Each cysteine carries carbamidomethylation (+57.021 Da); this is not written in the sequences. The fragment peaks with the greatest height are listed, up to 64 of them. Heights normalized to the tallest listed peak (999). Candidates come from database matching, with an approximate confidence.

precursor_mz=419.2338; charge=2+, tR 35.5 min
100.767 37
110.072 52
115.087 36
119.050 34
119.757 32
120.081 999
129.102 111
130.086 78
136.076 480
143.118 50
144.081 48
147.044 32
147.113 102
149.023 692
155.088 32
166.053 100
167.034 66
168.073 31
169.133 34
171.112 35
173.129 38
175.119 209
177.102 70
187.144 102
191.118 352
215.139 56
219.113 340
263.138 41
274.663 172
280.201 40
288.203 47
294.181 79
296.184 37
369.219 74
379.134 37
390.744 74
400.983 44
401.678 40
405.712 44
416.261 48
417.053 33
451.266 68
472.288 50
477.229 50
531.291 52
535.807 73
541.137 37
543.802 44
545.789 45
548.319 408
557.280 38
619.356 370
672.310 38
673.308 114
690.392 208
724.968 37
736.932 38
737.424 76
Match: FAAPYLR
Probability: 99%
PTMs: none
Molecular formula: C41H60N10O9
Calculated mass: 836.4545 Da
Mass error: -1.7 ppm
Source protein: Possible flavoprotein (Rv2251, L0TBR2)
Protein positions: 329-335
Precursor neutral mass: 836.453 Da
Residues whose order the peaks leave open: none
Labelled peaks: y1 at 175.12 | y2 at 288.20 | y3 at 451.27 | y4 at 548.32 | y4++ at 274.66 | y5 at 619.36 | y6 at 690.39 | b2 at 219.11 | y4-NH3 at 531.29 | a2 at 191.12 | imm(F) at 120.08 | imm(Y) at 136.08

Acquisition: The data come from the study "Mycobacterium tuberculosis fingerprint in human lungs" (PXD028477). Organisms in this study: Homo sapiens and Mycobacterium tuberculosis H37Rv. Sample details: material: exhaled breath condensate; extract: total protein, trypsin digest. Enzymatic digestion was performed using trypsin. Acquisition was done on Q Exactive HF-X.